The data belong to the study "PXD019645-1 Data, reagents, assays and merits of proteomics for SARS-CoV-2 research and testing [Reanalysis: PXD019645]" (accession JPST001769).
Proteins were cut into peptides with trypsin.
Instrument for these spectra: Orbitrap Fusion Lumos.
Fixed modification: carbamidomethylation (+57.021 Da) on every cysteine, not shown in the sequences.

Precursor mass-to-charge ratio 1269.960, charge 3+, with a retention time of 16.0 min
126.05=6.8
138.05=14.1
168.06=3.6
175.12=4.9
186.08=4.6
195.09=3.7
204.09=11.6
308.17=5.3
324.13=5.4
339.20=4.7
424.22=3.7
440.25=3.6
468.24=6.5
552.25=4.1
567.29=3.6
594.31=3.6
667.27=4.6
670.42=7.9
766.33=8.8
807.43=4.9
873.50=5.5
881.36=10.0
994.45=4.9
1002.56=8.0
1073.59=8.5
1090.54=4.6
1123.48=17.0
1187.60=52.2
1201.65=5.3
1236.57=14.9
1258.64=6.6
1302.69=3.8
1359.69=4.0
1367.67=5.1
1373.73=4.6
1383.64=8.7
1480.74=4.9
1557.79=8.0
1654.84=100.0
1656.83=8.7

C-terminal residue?
Arginine, R.

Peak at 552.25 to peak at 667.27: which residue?
A gap of 115.02 fits aspartate (D), residue mass 115.03.

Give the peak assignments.
* 175.12 = y1 +R
* 807.43 = y7
* 1090.54 = y10 +GPE
* 1187.60 = y11 +P
* 594.31 = y11 2+
* 1258.64 = y12 +A
* 1359.69 = y13 +T
* 1557.79 = y15 +PT
* 1654.84 = y16 +P
* 195.09 = b2 +GH
* 324.13 = b3 +E
* 552.25 = b5 +VE
* 667.27 = b6 +D
* 766.33 = b7 +V
* 881.36 = b8 +D
* 994.45 = b9 +L
* 1123.48 = b10 +E
* 1236.57 = b11 +L
* 1383.64 = b12 +F
* 339.20 = int LQP
* 424.22 = int QPPT
* 468.24 = int PPTTA

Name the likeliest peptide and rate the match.
GHEVEDVDLELFNTSVQLQPPTTAPGPETAAFIER
Confidence: 99%
Close rivals: none

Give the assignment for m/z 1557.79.
You are looking at y15 at m/z 1557.79, which corresponds to the last 15 residues (PTTAPGPETAAFIER), charge 1+.